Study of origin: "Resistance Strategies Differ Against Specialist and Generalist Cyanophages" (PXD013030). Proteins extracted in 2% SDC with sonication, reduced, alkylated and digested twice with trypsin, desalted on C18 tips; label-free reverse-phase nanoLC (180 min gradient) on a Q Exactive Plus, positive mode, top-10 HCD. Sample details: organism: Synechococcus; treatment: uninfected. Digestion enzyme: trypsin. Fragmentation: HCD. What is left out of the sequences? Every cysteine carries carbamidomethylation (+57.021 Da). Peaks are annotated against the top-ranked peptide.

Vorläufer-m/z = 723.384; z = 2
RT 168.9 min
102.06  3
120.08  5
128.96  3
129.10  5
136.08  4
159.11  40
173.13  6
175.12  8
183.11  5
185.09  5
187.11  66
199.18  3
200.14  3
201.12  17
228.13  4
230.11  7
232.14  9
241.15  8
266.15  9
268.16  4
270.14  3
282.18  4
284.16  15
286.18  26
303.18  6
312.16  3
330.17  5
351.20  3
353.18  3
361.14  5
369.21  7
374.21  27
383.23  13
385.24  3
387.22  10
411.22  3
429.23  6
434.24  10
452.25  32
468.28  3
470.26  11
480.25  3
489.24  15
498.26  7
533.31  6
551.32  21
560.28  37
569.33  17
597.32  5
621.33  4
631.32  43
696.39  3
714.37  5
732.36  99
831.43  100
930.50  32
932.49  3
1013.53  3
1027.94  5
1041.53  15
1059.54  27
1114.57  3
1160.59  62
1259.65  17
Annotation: {"175.12": "y1", "232.14": "y2", "303.18": "y3", "374.21": "y4", "489.24": "y5", "560.28": "y6", "631.32": "y7", "732.36": "y8", "831.43": "y9", "930.50": "y10", "1059.54": "y11", "1160.59": "y12", "1259.65": "y13", "187.11": "b2", "286.18": "b3", "387.22": "b4", "1041.53": "y11-H2O", "621.33": "y13-H2O++", "268.16": "b3-H2O", "369.21": "b4-H2O", "498.26": "b5-H2O", "597.32": "b6-H2O", "696.39": "b7-H2O", "159.11": "a2", "173.13": "int(VT-CO)", "183.11": "int(VT-H2O)", "201.12": "int(VT)", "312.16": "int(VTT(+27.99)-H2O)", "330.17": "int(VTT(+27.99))", "429.23": "int(VVTT(+27.99))"}
First choice: SVVTT(+27.99)VVTAADAAGR
Probability correct: 90%
Mods: formylation on T5
Molecular formula: C60H104N18O23
Bond coverage: 13 of 14
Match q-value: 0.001
Neutral mass: 1444.753 Da